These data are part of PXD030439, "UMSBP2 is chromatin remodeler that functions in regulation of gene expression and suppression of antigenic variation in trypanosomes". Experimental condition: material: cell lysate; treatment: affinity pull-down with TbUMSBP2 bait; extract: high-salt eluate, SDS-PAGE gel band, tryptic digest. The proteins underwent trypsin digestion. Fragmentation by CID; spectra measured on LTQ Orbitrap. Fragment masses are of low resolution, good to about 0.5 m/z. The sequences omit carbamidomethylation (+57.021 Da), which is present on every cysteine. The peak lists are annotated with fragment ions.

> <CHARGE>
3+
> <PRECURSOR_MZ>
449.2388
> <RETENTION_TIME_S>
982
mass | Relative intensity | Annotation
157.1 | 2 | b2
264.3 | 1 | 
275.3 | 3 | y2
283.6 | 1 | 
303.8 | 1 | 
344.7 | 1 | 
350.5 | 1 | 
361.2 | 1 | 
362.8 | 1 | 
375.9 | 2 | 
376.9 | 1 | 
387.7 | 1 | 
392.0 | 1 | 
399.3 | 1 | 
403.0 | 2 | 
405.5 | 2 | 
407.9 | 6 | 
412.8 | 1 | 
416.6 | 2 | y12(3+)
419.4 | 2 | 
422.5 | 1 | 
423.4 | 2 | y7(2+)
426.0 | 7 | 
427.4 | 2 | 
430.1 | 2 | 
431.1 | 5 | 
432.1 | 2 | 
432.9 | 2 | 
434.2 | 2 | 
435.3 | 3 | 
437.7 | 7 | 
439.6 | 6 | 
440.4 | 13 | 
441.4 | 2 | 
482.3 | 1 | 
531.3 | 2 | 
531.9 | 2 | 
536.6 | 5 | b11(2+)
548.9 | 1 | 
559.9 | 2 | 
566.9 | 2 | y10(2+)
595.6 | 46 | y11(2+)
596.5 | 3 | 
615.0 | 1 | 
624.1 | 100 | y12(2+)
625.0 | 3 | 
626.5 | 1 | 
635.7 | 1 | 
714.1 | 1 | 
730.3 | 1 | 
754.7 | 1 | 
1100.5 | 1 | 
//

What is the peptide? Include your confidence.
VGGASEVEVNEKK (high)

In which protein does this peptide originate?
Chaperonin HSP60, mitochondrial (HSP60, Q37683), residues 391 to 403.

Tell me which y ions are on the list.
y2, y7, y10, y11 and y12.

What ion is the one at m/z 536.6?
At m/z 536.6 the ion is b11(2+), which denotes the first 11 residues (VGGASEVEVNE), charge 2+.